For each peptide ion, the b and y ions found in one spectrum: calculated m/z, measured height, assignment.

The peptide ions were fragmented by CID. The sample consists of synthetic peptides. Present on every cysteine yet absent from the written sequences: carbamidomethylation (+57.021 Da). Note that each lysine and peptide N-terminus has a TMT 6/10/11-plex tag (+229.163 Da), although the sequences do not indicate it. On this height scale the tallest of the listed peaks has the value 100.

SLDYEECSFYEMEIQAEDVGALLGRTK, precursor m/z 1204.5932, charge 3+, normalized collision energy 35
376.2757 7 y_1
402.2687 2 y_5++
430.2863 7 b_2
458.8107 2 y_6++
477.3234 7 y_2
494.3293 4 y_7++
522.8400 11 y_8++
545.3132 39 b_3
572.3742 57 y_9++
629.8876 9 y_10++
633.4245 4 y_3
690.4460 16 y_4
694.4089 4 y_11++
708.3766 9 b_4
729.9275 9 y_12++
793.9568 5 y_13++
803.5300 14 y_5
837.4192 25 b_5
850.4988 18 y_14++
915.0201 11 y_15++
916.6141 11 y_6
966.4617 25 b_6
980.5404 12 y_16++
987.6512 21 y_7
1044.6727 32 y_8
1126.4924 32 b_7
1143.7411 27 y_9
1213.5244 5 b_8
1243.6436 11 y_20++
1258.7681 16 y_10
1323.6589 39 y_21++
1360.5929 27 b_9
1387.8107 34 y_11
1452.7014 25 y_23++
1458.8478 34 y_12
1523.6561 27 b_10
1534.2332 100 y_24++
1586.9064 25 y_13
1591.7466 12 y_25++
1618.7520 18 b_26++
1648.2887 9 y_26++
1652.6987 16 b_11
1699.9904 12 y_14
1783.7393 9 b_12
1829.0330 7 y_15
1912.7819 11 b_13
1960.0735 5 y_16

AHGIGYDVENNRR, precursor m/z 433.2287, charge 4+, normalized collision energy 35
219.6367 10 b_2++
230.1210 2 y_5+++
248.1475 12 b_3++
280.1566 6 y_4++
301.2073 6 b_1
304.6895 8 b_4++
333.2003 6 b_5++
394.2121 47 y_6++
412.5424 4 y_10+++
414.7319 3 b_6++
438.2662 5 b_2
451.7256 7 y_7++
472.2454 33 b_7++
495.2877 14 b_3
519.2653 2 b_12+++
521.7796 2 b_8++
533.2573 8 y_8++
561.7679 100 y_9++
586.3009 3 b_9++
608.3718 1 b_4
618.3100 8 y_10++
646.8207 18 y_11++

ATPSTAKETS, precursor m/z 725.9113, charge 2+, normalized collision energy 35
301.2073 21 b_1
402.2550 38 b_2
476.7611 2 y_7++
499.3078 2 b_3
525.2875 4 y_8++
558.3448 32 b_7++
575.8113 3 y_9++
586.3398 7 b_4
622.8661 80 b_8++
673.3900 59 b_9++
687.3875 11 b_5
693.3980 25 y_4
758.4246 5 b_6
764.4351 9 y_5
865.4828 9 y_6
952.5148 8 y_7
1049.5676 100 y_8
1150.6154 30 y_9

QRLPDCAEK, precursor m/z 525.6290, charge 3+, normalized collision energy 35
257.6686 8 b_2++
314.2106 2 b_3++
358.2288 3 b_1
362.7370 3 b_4++
368.6967 1 y_4++
376.2757 19 y_1
420.2505 100 b_5++
426.2101 1 y_5++
474.7365 6 y_6++
500.2658 10 b_6++
505.3183 56 y_2
514.3299 8 b_2
531.2786 1 y_7++
535.7844 1 b_7++
576.3555 14 y_3
600.3057 10 b_8++
609.3291 19 y_8++
627.4139 2 b_3
724.4667 2 b_4
736.3861 47 y_4
839.4937 4 b_5
851.4130 3 y_5
948.4658 5 y_6
1061.5498 1 y_7

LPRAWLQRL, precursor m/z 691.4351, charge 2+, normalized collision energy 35
343.2543 9 b_1
520.3116 9 y_8++
547.8372 6 b_7++
596.4081 9 b_3
625.8878 100 b_8++
786.4621 6 y_6
1039.6160 6 y_8
1094.6672 6 b_7

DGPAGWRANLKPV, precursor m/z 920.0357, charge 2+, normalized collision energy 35
345.1971 3 b_1
572.3969 1 y_3
627.3300 2 b_5
747.9407 100 y_12++
799.5239 6 y_5
813.4092 31 b_6
861.4962 3 b_12++
870.5610 8 y_6
1267.6744 2 b_10
1340.8000 1 y_10
1494.8743 4 y_12

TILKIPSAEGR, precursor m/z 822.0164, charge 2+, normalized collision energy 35
232.1404 7 y_2
331.2179 21 b_1
361.1830 2 y_3
432.2201 2 y_4
444.3019 33 b_2
514.3676 11 b_5++
519.2521 4 y_5
543.8271 3 y_8++
557.3860 21 b_3
562.8940 2 b_6++
600.3691 15 y_9++
606.4100 4 b_7++
616.3049 100 y_6
641.9286 13 b_8++
656.9111 25 y_10++
706.4499 25 b_9++
729.3890 47 y_7
734.9606 30 b_10++
914.6439 81 b_4
1027.7280 89 b_5
1086.6469 46 y_8
1124.7808 3 b_6
1199.7310 43 y_9
1211.8127 6 b_7
1282.8499 9 b_8
1312.8149 27 y_10
1411.8925 57 b_9
1468.9139 15 b_10